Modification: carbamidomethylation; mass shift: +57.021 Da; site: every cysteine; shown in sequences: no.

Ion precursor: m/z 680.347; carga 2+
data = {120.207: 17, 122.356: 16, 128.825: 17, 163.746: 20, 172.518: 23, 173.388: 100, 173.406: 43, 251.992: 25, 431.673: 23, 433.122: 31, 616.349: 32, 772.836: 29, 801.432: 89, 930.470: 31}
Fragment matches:
801.43 y8
616.35 y6
930.47 y9
Candidate: LAGSTEGQGAEIAR, 60%
Measured neutral mass: 1358.679 Da

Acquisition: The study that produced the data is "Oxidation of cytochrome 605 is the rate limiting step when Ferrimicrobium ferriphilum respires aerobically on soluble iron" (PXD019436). Derived from Ferrimicrobium acidiphilum DSM 19497. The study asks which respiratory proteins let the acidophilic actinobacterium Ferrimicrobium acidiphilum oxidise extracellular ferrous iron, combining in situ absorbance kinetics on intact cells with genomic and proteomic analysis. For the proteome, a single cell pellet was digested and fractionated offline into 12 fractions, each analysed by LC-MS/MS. Sample conditions: run type: fraction series; strain: DSM 19497; material: cells; fraction: basic reverse phase fraction 03. Proteolysis was carried out with trypsin. Fragmentation by HCD; spectra measured on Orbitrap Fusion.